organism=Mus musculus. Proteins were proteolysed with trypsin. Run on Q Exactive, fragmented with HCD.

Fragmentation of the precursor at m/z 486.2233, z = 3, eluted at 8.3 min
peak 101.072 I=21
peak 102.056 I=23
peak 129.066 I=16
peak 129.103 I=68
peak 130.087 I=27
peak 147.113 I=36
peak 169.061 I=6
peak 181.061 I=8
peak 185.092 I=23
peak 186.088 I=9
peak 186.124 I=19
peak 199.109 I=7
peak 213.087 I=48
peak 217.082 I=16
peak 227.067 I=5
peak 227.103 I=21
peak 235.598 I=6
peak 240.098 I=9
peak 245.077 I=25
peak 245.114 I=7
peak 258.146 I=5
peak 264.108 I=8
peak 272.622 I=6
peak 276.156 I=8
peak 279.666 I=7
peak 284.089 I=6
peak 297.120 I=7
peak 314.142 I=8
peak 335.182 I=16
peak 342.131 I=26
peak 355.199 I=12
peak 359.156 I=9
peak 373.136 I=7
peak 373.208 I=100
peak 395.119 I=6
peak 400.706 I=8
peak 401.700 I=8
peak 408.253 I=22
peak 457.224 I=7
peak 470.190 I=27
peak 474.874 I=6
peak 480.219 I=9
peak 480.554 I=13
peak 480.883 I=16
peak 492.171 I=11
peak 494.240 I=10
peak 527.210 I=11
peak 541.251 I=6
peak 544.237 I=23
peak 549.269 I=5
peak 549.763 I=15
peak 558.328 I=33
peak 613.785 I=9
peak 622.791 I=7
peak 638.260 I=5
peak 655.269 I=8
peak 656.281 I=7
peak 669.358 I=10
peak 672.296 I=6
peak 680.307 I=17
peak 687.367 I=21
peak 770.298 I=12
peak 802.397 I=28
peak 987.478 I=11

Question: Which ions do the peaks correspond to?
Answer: 101.072 -> Q immonium, 102.056 -> E immonium, 129.103 -> y1-H2O, 130.087 -> y1-NH3, 147.113 -> y1, 185.092 -> a2, 186.088 -> int QG, 186.124 -> int GK, 199.109 -> int PE-CO, 213.087 -> b2, 217.082 -> int DE-CO, 227.067 -> int DE-H2O, 227.103 -> int PE, 245.077 -> int DE, 258.146 -> y2-H2O, 276.156 -> y2, 279.666 -> y5++, 335.182 -> y6-H2O++, 342.131 -> b3, 355.199 -> y3-H2O, 373.136 -> int DEQ, 373.208 -> y3, 401.700 -> y7++, 457.224 -> y8-NH3++, 470.190 -> b4, 480.219 -> precursor-H2O+++, 480.554 -> precursor-NH3+++, 494.240 -> y9++, 527.210 -> b5, 549.269 -> y10-H2O++, 549.763 -> y10-NH3++, 558.328 -> y5, 613.785 -> y11-H2O++, 622.791 -> y11++, 655.269 -> b6, 669.358 -> y6-H2O, 680.307 -> y12++, 687.367 -> y6, 770.298 -> b7, 802.397 -> y7, 987.478 -> y9

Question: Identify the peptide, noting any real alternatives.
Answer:
  PDEQGQDEGKPEK - 0.99

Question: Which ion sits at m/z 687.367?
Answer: At m/z 687.367 the ion is y6, which denotes the last 6 residues (EGKPEK), charge 1+.

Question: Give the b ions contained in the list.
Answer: b2, b3, b4, b5, b6 and b7.

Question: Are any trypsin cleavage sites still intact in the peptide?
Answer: No missed cleavages.